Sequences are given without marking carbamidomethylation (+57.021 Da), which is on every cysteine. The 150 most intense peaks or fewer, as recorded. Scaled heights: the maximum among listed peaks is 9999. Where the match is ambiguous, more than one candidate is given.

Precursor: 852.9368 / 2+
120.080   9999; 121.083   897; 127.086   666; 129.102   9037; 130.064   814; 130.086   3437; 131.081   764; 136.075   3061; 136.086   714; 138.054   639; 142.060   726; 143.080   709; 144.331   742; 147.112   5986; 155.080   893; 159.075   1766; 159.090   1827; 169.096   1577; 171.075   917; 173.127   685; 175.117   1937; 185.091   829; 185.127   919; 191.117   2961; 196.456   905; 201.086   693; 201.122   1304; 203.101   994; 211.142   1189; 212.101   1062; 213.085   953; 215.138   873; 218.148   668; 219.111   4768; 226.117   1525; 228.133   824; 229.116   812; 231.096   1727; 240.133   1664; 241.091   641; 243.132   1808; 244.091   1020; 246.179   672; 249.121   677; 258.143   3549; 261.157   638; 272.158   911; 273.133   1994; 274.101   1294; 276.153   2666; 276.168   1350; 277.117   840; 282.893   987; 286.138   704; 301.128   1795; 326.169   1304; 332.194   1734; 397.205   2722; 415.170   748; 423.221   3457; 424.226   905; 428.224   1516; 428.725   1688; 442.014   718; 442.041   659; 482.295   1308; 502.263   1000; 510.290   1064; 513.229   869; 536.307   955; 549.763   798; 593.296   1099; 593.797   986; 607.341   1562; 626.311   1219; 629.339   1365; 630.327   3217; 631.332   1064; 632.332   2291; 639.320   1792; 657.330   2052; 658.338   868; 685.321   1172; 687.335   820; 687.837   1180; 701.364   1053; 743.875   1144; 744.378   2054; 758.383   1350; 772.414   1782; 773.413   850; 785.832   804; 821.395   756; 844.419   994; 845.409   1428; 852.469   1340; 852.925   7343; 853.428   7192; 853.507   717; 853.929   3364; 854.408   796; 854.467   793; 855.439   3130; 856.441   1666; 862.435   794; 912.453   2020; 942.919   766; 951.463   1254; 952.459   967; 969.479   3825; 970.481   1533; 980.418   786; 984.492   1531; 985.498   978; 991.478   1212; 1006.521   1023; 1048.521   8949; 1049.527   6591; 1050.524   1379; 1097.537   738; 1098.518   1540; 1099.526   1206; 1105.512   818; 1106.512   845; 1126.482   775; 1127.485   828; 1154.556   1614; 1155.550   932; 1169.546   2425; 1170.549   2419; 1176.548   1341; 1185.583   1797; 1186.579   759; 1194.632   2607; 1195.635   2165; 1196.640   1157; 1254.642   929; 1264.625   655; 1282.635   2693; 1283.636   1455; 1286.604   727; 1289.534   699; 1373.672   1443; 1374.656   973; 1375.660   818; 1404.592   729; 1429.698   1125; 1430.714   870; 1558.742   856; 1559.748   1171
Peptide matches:
#1 AFLSTHPNTEALFEK (0.99)
Mods: none
Molecular formula: C78H117N19O24
Theoretical neutral mass: 1703.8519 Da
Precursor mass error: +4.2 ppm
Matched intensity: 58%
Bonds covered: 11 of 14
Species: Sparus aurata
Residues whose order the peaks leave open: A1-F2, S4-T5, N8-T9
Interpreted peaks:
120.080 → immonium F
121.083 → immonium F M+1
129.102 → y1-H2O
130.086 → y1-NH3
147.112 → y1
173.127 → internal LS-CO
185.127 → internal AL
191.117 → a2
201.086 → internal EA
201.122 → internal LS
203.101 → internal TE-CO
212.101 → internal PN
213.085 → internal TE-H2O
219.111 → b2
231.096 → internal TE
249.121 → internal FE-CO
258.143 → y2-H2O
261.157 → internal FL
276.153 → y2
277.117 → internal FE
332.194 → b3
423.221 → y3
424.226 → y3 M+1
502.263 → b5-H2O
513.229 → internal PNTEA
536.307 → y4
549.763 → b10²⁺
593.296 → y10²⁺
593.797 → y10²⁺ M+1
607.341 → y5
626.311 → internal PNTEAL
629.339 → a6
639.320 → b6-H2O
657.330 → b6
658.338 → b6 M+1
687.335 → y12²⁺
687.837 → y12²⁺ M+1
743.875 → y13²⁺
744.378 → y13²⁺ M+1
844.419 → precursor-NH3²⁺
852.925 → precursor²⁺
853.428 → precursor²⁺ M+1
853.929 → precursor²⁺ M+2
951.463 → y8
952.459 → y8 M+1
969.479 → b9
970.481 → b9 M+1
1048.521 → y9
1049.527 → y9 M+1
1050.524 → y9 M+2
1098.518 → b10
1099.526 → b10 M+1
1169.546 → b11
1170.549 → b11 M+1
1185.583 → y10
1186.579 → y10 M+1
1254.642 → a12
1264.625 → b12-H2O
1282.635 → b12
1283.636 → b12 M+1
1373.672 → y12
1429.698 → b13
1558.742 → b14
1559.748 → b14 M+1

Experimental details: Sample species: Sparus aurata. Skin mucus diluted, solubilised with DTT/EDTA buffer, cleaned up with a 2D clean-up kit, SP3 preparation, trypsin/LysC digestion; nanoLC C18 (50 cm) on Q Exactive, positive DDA top-10 HCD. Conditions of this sample: material: skin mucus; treatment: hypoxia. The digestion used trypsin. Acquisition was done on Q Exactive.